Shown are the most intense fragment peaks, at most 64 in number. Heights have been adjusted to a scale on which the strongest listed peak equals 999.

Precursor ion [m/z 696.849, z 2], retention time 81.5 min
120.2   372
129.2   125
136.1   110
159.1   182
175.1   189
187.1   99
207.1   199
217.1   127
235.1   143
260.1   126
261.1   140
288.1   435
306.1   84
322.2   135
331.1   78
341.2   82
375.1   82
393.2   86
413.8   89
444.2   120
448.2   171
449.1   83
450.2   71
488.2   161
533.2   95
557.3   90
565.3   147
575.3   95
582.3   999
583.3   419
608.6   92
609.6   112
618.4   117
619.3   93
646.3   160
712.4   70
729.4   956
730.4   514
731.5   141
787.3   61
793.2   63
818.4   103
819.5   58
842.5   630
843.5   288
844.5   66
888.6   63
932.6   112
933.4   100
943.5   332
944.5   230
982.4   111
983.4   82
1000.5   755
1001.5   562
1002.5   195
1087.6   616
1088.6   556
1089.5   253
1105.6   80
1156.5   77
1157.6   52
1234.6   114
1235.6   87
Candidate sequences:
1. ASFSGTLFPYFR - very strong, 99%
Modifications: none; Elemental formula: C68H93N15O17; Monoisotopic mass: 1391.6874 Da; Explained intensity: 66%; Bonds covered: 9 of 11; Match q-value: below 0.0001; Residues the ladder does not order: A1-S2, P9-Y10
Ion assignments: {"immonium F": 120.2, "immonium Y": 136.1, "b(2)+": 159.1, "y(1)+": 175.1, "b(3)-H2O+": 288.1, "b(3)+": 306.1, "y(2)+": 322.2, "b(4)-H2O+": 375.1, "b(4)+": 393.2, "b(5)+": 450.2, "b(6)-H2O+": 533.2, "y(4)-NH3+": 565.3, "y(4)+": 582.3, "y(4)+ 13C": 583.3, "b(7)-H2O+": 646.3, "y(5)-NH3+": 712.4, "y(5)+": 729.4, "y(5)+ 13C": 730.4, "y(6)+": 842.5, "y(6)+ 13C": 843.5, "y(7)+": 943.5, "y(7)+ 13C": 944.5, "y(8)+": 1000.5, "y(8)+ 13C": 1001.5, "y(9)+": 1087.6, "y(10)+": 1234.6, "y(10)+ 13C": 1235.6}

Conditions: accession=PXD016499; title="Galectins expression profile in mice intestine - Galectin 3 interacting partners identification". Sample species: Mus musculus. The sample: strain: C57BL/6; material: jejunum enterocytes. Protease for the digest: trypsin. For these spectra the fragmentation method was HCD. MS2 resolution: low (0.5 m/z tolerance).